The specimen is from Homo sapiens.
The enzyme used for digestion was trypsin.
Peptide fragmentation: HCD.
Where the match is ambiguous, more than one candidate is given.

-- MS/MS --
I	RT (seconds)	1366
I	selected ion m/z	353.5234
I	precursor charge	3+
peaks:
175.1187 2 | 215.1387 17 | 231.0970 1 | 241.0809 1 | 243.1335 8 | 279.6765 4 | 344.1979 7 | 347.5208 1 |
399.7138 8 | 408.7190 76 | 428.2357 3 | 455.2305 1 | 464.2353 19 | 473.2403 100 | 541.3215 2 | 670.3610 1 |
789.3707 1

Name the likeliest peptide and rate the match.
LEEEINRR
Certainty: 99%
Could also be: nothing close

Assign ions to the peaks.
175.1187 y1; 279.6765 y4²⁺; 344.1979 y5²⁺; 408.7190 y6²⁺; 473.2403 y7²⁺; 243.1335 b2; 428.2357 y3-NH3; 541.3215 y4-NH3; 670.3610 y5-NH3; 399.7138 y6-H2O²⁺; 464.2353 y7-H2O²⁺; 215.1387 a2; 347.5208 precursor-H2O³⁺

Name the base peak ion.
It is y7²⁺ at m/z 473.2403: the last 7 residues (EEEINRR), charge 2+.

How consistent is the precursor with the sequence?
m/z calculated: 353.5245. Resulting error: -3.1 ppm.